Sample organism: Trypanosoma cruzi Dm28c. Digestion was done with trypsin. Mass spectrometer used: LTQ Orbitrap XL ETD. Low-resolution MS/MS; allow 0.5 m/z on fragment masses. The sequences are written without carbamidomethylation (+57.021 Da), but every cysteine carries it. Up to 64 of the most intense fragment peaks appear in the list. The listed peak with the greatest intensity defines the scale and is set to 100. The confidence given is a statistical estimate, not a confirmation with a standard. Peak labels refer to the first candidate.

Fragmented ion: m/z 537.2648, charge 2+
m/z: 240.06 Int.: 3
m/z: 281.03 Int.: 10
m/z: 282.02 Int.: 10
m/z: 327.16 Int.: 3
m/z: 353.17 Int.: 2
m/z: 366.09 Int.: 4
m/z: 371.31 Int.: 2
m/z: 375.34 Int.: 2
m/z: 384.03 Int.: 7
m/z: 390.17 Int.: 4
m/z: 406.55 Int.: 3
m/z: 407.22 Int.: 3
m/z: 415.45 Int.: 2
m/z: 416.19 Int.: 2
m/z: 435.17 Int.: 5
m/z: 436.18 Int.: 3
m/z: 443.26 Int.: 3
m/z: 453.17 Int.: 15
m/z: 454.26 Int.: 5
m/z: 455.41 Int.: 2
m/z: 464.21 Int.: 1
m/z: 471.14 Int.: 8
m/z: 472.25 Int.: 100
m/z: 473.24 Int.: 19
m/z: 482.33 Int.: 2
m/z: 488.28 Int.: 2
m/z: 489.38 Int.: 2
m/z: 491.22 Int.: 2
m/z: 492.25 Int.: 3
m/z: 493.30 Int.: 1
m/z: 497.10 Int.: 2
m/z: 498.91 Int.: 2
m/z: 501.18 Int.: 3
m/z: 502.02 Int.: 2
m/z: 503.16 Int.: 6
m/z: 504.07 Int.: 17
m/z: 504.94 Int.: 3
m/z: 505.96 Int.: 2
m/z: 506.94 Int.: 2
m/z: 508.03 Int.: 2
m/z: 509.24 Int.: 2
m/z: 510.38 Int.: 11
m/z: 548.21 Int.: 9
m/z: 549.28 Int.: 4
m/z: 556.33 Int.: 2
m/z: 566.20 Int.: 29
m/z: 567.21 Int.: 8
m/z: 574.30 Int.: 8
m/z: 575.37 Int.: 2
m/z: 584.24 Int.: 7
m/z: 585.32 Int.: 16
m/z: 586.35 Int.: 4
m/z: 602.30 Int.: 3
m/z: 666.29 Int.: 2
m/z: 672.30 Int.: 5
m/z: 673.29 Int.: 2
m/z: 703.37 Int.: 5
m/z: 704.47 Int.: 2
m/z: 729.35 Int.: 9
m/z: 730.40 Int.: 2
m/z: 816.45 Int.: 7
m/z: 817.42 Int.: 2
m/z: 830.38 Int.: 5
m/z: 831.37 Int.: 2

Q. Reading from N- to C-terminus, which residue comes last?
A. Arginine, symbol R.

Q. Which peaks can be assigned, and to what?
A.
472.25 y4
585.32 y5
672.30 y6
729.35 y7
830.38 y8
602.30 b6
327.16 b3-H2O
384.03 b4-H2O
471.14 b5-H2O
584.24 b6-H2O
574.30 a6
473.24 y4 13C
586.35 y5 13C
673.29 y6 13C
730.40 y7 13C
831.37 y8 13C

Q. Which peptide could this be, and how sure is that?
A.
1. ENTGSIPAER (prob. 0.99)

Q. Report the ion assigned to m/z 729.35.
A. The signal at m/z 729.35 is annotated y7: the last 7 residues (GSIPAER), charge 1+.